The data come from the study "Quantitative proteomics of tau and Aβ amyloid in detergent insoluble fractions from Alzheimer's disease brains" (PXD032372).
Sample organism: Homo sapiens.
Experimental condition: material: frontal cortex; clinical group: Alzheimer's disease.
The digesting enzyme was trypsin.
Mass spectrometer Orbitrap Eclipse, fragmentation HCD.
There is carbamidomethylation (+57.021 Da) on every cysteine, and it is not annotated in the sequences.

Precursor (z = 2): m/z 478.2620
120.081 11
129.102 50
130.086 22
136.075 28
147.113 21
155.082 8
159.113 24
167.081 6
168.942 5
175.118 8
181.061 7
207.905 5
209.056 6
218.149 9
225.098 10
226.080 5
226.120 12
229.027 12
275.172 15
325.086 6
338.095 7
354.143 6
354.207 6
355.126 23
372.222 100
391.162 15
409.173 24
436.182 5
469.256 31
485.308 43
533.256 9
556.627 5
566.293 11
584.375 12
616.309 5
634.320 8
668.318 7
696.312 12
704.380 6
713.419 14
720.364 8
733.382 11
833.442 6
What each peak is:
372.222: y4+
129.102: y1-H2O+
485.308: y5+
469.256: prec-H2O++
355.126: b3-NH3+
130.086: y1-NH3+
147.113: y1+
275.172: y3+
713.419: y7+
584.375: y6+
226.120: int. PGA
566.293: b5-H2O+
225.098: b2-H2O+
218.149: y2+
720.364: b7-H2O+
155.082: int. PG
354.143: b3-H2O+
226.080: b2-NH3+
Sequence: QNEVLPGAK
Confidence in the match: firm, 99%
Also possible: nothing close
Chemical formula: C41H70N12O14; Precursor mass error: -4.2 ppm; Share of listed intensity explained: 62%; Neutral mass: 954.509 Da; Order not shown by the fragments: Q1-N2